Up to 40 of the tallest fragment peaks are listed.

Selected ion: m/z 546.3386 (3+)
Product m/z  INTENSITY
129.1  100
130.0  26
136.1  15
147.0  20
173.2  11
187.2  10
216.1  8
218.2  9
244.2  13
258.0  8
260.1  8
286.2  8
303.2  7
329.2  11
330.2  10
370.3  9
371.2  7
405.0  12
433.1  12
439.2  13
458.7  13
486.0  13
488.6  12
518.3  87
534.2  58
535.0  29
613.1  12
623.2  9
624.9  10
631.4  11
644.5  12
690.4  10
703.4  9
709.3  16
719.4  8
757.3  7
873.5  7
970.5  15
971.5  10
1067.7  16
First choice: LKQSLPPGLSVKELK
Confidence: 99%
PTMs: none
Calculated mass: 1635.9923 Da
Bond coverage: 8 of 14
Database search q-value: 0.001
Stretches of unproven order: L1-Q3, S4-L5, G8-L9, S10-K12
Labelled peaks: 147.0 [y1], 260.1 [y2], 703.4 [y6], 873.5 [y8], 970.5 [y9], 486.0 [y9 2+], 1067.7 [y10], 534.2 [y10 2+], 370.3 [b3], 624.9 [b12 2+], 129.1 [y1-H2O], 439.2 [b4-H2O], 458.7 [b9-H2O 2+], 971.5 [y9 M+1]

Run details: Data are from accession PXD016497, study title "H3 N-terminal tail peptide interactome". The analysed material came from Xenopus laevis. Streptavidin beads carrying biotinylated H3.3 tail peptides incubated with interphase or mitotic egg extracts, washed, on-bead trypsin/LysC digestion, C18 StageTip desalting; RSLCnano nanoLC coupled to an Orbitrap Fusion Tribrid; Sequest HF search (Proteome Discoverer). Conditions of this sample: material: egg extract; extract: biotinylated H3.3 N-terminal tail peptide pull-down, streptavidin beads. Proteins were cut into peptides with trypsin. Acquired with HCD fragmentation. Fragment tolerance: 0.5 m/z.